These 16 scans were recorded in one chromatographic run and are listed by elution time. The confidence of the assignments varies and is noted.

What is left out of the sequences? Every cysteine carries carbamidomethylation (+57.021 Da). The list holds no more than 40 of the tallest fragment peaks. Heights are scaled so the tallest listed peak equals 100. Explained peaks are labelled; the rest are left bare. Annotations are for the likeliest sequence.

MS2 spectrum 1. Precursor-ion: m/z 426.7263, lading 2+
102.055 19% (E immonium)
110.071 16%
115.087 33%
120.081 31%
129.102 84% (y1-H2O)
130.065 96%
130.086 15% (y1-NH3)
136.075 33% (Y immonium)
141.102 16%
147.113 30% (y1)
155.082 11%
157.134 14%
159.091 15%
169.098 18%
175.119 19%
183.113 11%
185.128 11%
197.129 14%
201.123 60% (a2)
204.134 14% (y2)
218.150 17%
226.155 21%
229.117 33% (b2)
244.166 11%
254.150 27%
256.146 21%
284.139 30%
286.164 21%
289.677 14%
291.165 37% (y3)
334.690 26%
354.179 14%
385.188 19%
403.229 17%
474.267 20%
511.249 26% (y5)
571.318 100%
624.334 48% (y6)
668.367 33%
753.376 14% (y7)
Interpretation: VELGYSGK
Conf.: 99%
Next best: none
Mods: none
Precursor mass error: -1.0 ppm

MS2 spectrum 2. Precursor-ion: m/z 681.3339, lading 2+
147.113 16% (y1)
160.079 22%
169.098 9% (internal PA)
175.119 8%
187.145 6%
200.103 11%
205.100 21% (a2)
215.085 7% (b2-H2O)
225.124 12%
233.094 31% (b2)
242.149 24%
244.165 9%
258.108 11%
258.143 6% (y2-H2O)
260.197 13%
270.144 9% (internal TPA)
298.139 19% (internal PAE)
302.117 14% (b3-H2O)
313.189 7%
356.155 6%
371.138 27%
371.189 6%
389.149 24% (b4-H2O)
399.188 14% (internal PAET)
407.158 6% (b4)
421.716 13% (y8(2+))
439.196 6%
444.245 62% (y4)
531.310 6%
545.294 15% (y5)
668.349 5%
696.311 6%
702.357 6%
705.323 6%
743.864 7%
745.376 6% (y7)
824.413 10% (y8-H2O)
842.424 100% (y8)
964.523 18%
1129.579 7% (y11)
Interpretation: MTSSIPAETPAEK
Conf.: 99%
Next best: none
Mods: none
Precursor mass error: -0.9 ppm

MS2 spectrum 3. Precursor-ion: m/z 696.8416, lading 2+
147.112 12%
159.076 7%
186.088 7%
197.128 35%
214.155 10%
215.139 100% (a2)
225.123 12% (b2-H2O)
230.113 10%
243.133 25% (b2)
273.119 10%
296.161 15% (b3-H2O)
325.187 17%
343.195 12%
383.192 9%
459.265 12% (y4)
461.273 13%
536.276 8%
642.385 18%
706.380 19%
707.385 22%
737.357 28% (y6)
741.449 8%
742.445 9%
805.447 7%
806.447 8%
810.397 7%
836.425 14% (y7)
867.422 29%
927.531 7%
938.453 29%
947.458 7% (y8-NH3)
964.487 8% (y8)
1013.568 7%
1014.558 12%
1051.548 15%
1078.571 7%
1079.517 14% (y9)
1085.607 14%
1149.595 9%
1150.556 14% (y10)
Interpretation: ELADQVYDNVAR
Conf.: 99%
Next best: none
Mods: none
Precursor mass error: +0.4 ppm

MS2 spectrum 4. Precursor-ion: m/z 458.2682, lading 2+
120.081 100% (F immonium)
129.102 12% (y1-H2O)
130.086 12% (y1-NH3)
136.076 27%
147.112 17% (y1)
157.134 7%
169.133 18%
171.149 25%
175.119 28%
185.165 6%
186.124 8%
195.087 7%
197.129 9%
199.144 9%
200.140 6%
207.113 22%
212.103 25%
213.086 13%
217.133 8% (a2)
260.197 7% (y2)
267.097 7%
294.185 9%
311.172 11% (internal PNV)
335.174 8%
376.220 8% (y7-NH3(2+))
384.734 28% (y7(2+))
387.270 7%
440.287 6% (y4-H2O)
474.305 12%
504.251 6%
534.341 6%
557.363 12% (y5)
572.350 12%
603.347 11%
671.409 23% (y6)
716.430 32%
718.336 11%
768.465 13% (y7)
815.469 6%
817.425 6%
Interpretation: FPNVPTLK
Conf.: 60%
Next best: FPNVPTIK, 40%
Likely interfering peptide: VVLESVLR (2+, m/z 457.79): 175.119 y1, 199.144 b2, 387.270 y3, 474.305 y4, 603.347 y5, 716.430 y6

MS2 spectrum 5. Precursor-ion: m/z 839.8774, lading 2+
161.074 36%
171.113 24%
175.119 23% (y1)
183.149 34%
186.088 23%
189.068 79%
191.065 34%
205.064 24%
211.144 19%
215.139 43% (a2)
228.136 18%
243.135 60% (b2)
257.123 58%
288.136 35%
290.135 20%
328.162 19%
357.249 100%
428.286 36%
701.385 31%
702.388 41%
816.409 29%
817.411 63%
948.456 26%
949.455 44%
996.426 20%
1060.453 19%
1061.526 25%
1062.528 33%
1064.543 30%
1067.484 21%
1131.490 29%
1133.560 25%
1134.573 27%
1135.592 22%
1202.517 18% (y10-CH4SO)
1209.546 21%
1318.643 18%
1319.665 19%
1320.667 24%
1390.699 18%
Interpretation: ELVAAAM(+15.99)ESFYEM(+15.99)R
Conf.: 60%
Next best: none

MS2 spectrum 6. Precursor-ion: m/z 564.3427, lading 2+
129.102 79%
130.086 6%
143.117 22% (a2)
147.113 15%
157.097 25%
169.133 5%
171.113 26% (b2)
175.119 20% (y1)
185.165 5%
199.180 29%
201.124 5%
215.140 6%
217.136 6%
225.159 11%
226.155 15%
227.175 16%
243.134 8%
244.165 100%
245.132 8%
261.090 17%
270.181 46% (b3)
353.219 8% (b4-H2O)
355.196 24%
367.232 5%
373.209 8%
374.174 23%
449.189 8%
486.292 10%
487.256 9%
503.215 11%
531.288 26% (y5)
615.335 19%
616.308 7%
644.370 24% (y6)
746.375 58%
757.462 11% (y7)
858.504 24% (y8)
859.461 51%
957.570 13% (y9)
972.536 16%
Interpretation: AVVTLIGAIDR
Conf.: 99%
Next best: none
Mods: none
Precursor mass error: -0.1 ppm
Likely interfering peptide: GVILMELEPK (2+, m/z 564.82): 147.113 y1, 157.097 b2, 244.165 y2, 373.209 y3, 486.292 y4, 615.335 y5, 746.375 y6, 859.461 y7, 972.536 y8

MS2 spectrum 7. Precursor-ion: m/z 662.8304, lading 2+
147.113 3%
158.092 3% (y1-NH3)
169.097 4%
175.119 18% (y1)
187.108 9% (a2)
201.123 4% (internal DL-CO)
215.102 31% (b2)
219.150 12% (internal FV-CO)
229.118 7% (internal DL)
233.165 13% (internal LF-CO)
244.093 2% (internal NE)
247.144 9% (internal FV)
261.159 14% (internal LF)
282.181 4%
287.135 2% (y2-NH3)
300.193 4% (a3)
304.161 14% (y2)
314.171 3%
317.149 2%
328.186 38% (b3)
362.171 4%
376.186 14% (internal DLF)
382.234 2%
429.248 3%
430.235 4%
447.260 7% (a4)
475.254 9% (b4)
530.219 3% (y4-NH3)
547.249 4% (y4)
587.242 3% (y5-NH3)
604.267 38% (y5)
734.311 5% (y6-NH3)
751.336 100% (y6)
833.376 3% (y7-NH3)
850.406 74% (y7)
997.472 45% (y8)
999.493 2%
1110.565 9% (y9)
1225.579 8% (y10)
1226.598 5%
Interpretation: VDLFVFGNEER
Conf.: 99%
Next best: none
Mods: none
Precursor mass error: +0.2 ppm

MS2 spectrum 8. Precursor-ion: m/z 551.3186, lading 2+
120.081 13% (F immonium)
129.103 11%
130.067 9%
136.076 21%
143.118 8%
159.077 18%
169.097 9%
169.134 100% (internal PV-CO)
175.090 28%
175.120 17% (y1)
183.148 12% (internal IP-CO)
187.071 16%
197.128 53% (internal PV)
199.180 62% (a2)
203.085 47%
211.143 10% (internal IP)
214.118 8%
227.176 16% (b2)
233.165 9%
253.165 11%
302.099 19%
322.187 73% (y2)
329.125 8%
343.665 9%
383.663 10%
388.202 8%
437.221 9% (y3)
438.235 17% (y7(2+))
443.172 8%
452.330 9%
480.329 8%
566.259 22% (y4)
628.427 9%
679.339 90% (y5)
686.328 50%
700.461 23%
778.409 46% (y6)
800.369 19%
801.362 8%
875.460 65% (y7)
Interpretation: LIPVIEDFR
Conf.: 99%
Next best: none
Mods: none
Precursor mass error: -0.3 ppm

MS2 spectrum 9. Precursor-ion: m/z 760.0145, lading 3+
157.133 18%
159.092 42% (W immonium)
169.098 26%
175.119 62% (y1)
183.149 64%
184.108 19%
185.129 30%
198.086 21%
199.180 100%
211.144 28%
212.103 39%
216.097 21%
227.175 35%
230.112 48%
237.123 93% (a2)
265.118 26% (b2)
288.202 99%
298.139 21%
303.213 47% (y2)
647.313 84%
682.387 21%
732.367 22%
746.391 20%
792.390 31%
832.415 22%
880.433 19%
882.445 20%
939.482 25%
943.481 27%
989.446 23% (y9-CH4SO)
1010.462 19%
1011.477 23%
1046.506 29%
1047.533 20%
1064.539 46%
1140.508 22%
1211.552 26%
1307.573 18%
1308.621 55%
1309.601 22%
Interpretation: TYTQVFGEWLCDM(+15.99)AAADKR
Conf.: 60%
Next best: none

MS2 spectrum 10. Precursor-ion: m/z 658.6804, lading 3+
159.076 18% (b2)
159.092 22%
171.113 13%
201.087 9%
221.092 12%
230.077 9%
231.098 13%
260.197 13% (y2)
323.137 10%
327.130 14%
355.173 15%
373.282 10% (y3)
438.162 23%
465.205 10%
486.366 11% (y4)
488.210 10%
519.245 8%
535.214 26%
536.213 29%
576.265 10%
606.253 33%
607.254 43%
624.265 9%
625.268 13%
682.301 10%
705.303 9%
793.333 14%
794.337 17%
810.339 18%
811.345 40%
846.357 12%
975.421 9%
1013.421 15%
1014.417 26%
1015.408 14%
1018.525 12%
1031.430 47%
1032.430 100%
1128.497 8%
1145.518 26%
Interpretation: SALTEVAEGTGDDEILLIK
Conf.: 60%
Next best: none

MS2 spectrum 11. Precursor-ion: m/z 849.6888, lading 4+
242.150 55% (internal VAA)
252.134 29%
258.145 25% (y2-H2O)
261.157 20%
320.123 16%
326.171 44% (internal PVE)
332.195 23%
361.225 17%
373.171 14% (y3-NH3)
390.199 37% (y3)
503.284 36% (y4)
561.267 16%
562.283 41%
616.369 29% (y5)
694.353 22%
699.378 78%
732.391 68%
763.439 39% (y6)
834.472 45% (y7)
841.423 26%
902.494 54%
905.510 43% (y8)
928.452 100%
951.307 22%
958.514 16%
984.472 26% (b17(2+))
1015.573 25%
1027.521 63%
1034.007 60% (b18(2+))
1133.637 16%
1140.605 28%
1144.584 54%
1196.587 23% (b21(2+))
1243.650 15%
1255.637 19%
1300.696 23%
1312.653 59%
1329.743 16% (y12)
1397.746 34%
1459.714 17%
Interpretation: IIQEEAMKENTAAIHCQVPVEVAAFLLNEK
Conf.: 90%
Next best: none
Mods: only the fixed ones
Precursor mass error: -0.1 ppm

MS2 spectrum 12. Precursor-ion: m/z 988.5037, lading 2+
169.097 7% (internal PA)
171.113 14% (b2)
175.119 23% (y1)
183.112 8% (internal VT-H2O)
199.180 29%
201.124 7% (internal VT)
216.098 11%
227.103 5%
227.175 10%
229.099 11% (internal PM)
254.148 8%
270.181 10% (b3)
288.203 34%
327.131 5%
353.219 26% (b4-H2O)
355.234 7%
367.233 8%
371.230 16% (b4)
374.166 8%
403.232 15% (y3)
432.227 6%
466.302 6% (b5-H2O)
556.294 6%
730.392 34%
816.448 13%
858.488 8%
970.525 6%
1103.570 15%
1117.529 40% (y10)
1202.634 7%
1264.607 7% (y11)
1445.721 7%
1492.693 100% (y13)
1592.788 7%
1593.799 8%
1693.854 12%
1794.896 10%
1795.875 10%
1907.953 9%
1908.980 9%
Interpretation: GIVTLPMFPAMQTADVER
Conf.: 90%
Next best: none
Mods: none
Precursor mass error: +1.1 ppm
Likely interfering peptide: LIQSQSTNAILTTFNEVNMKPVMDLR (3+, m/z 988.51): 227.175 b2, 288.203 y2, 355.234 b3, 730.392 y6, 858.488 y7, 1103.570 y9, 1202.634 y10, 1445.721 y12, 1592.788 y13, 1794.896 y15

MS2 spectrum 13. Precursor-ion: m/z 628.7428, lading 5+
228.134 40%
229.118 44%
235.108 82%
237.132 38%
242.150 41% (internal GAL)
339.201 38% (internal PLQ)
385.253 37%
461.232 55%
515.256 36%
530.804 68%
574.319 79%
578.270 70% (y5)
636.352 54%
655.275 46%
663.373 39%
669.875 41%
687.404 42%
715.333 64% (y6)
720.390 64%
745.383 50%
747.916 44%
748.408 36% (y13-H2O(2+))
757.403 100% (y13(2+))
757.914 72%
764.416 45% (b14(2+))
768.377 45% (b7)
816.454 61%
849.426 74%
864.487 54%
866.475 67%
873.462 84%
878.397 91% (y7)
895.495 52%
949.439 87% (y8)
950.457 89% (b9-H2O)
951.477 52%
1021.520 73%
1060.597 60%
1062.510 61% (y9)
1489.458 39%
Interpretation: LPEHYGALSPILHVVPLQLLAYHTACAR
Conf.: 90%
Next best: none
Mods: only the fixed ones
Precursor mass error: -0.8 ppm

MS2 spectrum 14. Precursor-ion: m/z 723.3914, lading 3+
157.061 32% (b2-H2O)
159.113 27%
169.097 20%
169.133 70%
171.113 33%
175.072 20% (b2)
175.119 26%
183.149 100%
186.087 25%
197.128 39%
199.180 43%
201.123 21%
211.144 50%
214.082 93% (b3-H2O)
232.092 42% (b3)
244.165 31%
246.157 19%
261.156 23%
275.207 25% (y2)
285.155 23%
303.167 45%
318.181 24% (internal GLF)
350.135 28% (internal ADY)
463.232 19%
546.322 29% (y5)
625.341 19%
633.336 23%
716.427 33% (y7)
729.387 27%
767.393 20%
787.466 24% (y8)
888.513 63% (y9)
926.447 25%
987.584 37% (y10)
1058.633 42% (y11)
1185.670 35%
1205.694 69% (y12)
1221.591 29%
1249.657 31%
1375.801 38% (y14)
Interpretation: SSGVADYIGLFAVTAGIGVDKK
Conf.: 99%
Next best: none
Mods: none
Precursor mass error: -0.1 ppm

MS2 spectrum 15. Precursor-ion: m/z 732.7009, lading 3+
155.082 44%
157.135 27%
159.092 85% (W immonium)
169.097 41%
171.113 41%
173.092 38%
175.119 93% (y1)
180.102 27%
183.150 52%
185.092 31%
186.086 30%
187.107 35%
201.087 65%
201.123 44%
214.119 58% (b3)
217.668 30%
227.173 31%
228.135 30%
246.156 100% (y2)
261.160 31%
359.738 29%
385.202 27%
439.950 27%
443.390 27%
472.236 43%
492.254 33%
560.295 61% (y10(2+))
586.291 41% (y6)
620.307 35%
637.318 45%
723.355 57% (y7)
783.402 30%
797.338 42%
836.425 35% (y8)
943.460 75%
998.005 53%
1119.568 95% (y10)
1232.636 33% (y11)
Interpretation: AAAEMTEFLLPWLHGAPDAR
Conf.: 90%
Next best: none
Mods: none
Precursor mass error: -1.1 ppm

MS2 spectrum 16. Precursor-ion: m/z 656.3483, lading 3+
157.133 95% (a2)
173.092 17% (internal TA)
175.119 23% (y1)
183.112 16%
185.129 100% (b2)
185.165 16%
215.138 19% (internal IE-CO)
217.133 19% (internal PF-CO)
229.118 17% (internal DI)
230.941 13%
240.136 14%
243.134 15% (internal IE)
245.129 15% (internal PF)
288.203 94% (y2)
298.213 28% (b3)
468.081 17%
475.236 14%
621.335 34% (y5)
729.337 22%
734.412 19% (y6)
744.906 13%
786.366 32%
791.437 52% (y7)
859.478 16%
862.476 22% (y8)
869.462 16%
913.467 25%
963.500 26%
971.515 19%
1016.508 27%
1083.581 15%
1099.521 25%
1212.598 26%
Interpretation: ALIEADPFFTAGLFADIR
Conf.: 90%
Next best: none
Mods: none
Precursor mass error: +1.6 ppm

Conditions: Species of origin: Cupriavidus metallidurans CH34. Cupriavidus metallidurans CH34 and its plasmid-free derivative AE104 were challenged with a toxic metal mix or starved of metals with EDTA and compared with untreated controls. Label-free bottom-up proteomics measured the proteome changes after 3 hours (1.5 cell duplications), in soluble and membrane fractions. Proteins were cut into peptides with trypsin. Mass spectrometer: Orbitrap Exploris 480. Fragmentation method: HCD.